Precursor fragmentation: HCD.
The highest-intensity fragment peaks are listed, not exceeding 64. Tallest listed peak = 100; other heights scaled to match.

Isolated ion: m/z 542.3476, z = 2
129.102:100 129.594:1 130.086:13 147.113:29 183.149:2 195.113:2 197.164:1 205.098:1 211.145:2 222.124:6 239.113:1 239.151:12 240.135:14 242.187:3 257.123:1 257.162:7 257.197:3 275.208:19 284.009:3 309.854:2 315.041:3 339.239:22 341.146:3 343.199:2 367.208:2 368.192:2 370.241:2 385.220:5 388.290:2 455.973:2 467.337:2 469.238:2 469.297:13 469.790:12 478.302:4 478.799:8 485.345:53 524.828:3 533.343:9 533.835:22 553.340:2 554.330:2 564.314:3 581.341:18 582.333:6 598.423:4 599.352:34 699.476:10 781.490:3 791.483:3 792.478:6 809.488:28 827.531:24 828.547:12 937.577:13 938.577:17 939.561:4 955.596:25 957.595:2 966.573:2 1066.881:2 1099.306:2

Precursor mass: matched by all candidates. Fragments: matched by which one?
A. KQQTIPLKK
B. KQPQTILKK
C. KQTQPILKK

A. Match counts for b and y ions: 15 for A, 10 for B and 11 for C.

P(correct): 0.99
Ion assignments: {"y1-H2O": 129.102, "y1-NH3": 130.086, "y1": 147.113, "internal IP-CO": 183.149, "internal IP": 211.145, "b2-H2O": 239.151, "b2-NH3": 240.135, "internal LK": 242.187, "internal QQ": 257.123, "b2": 257.162, "y2-H2O": 257.197, "y2": 275.208, "internal PLK": 339.239, "internal QTI": 343.199, "b3-H2O": 367.208, "b3-NH3": 368.192, "b3": 385.220, "y3": 388.290, "y4-H2O": 467.337, "b4-NH3": 469.238, "b8++": 469.297, "y8-NH3++": 469.790, "y8++": 478.302, "y4": 485.345, "precursor-H2O++": 533.343, "precursor-NH3++": 533.835, "b5-H2O": 581.341, "y5": 598.423, "b5": 599.352, "y6": 699.476, "a7": 781.490, "b7-H2O": 791.483, "b7": 809.488, "y7": 827.531, "b8": 937.577, "y8-NH3": 938.577, "y8": 955.596}